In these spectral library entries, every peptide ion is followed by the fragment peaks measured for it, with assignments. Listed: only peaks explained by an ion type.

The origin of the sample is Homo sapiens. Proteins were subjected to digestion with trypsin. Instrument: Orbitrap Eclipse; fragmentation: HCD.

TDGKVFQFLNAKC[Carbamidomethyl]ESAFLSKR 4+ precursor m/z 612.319
#1 (120.080, 827) [imm. F]
#2 (175.119, 234) [y1]
#3 (186.123, 184) [int GK]
#4 (189.086, 118) [a2]
#5 (217.082, 243) [b2]
#6 (252.169, 162) [y4 2+]
#7 (325.703, 278) [y5 2+]
#8 (375.203, 122) [int VFQ]
#9 (390.247, 755) [y3]
#10 (501.267, 213) [b5]
#11 (503.331, 710) [y4]
#12 (549.274, 183) [y9 2+]
#13 (558.301, 244) [y19 4+]
#14 (558.552, 278) [y19 4+ isotope]
#15 (607.818, 185) [precursor-H2O 4+]
#16 (608.068, 290) [precursor-NH3 4+]
#17 (648.335, 149) [b6]
#18 (648.841, 224) [y11 2+]
#19 (649.340, 364) [y16 3+]
#20 (650.397, 607) [y5]
#21 (697.352, 194) [y12-NH3 2+]
#22 (705.862, 999) [y12 2+]
#23 (721.435, 260) [y6]
#24 (744.066, 268) [y19 3+]
#25 (762.404, 495) [y13 2+]
#26 (776.394, 413) [b7]
#27 (782.409, 185) [y20 3+]
#28 (808.469, 231) [y7]
#29 (835.938, 517) [y14 2+]
#30 (891.448, 132) [y15-NH3 2+]
#31 (898.938, 205) [b16 2+]
#32 (899.961, 237) [y15 2+]
#33 (923.462, 412) [b8]
#34 (937.509, 215) [y8]
#35 (973.497, 221) [y16 2+]
#36 (1023.036, 139) [y17 2+]
#37 (1097.542, 434) [y9]
Reliability: 0.99

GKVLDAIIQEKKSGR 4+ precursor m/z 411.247
#1 (175.119, 184) [y1]
#2 (186.123, 180) [b2]
#3 (242.150, 148) [int IQ]
#4 (267.182, 90) [b3-H2O]
#5 (319.173, 244) [y3]
#6 (343.703, 135) [y6-H2O 2+]
#7 (398.278, 98) [b4]
#8 (399.224, 136) [int VLDA]
#9 (407.731, 607) [y7-H2O 2+]
#10 (408.225, 780) [y7-NH3 2+]
#11 (416.737, 181) [y7 2+]
#12 (447.269, 318) [y4]
#13 (473.279, 999) [y8 2+]
#14 (513.306, 191) [b5]
#15 (529.821, 181) [y9 2+]
#16 (565.341, 108) [y10 2+]
#17 (566.332, 103) [b6-H2O]
#18 (575.365, 335) [y5]
#19 (584.341, 353) [b6]
#20 (704.409, 493) [y6]
#21 (815.438, 95) [y7-NH3]
#22 (832.465, 230) [y7]
Reliability: 0.99

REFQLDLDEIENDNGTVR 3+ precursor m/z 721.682
#1 (120.081, 81) [imm. F]
#2 (175.119, 143) [y1]
#3 (201.123, 55) [int TV]
#4 (229.119, 126) [int LD]
#5 (245.078, 107) [int DE]
#6 (344.146, 61) [int DLD]
#7 (358.165, 63) [int LDE]
#8 (395.202, 53) [b6 2+]
#9 (432.258, 116) [y4]
#10 (509.255, 56) [b8 2+]
#11 (546.302, 245) [y5]
#12 (561.281, 239) [b4]
#13 (661.330, 209) [y6]
#14 (674.365, 192) [b5]
#15 (686.331, 78) [b11-NH3 2+]
#16 (758.347, 73) [y7-NH3]
#17 (775.374, 517) [y7]
#18 (789.393, 613) [b6]
#19 (886.408, 118) [y8-H2O]
#20 (887.393, 163) [y8-NH3]
#21 (902.476, 234) [b7]
#22 (904.418, 848) [y8]
#23 (999.501, 57) [b8-H2O]
#24 (1000.487, 64) [b8-NH3]
#25 (1017.504, 607) [b8]
#26 (1118.555, 75) [a9]
#27 (1146.549, 999) [b9]
#28 (1259.629, 108) [b10]
Reliability: 0.99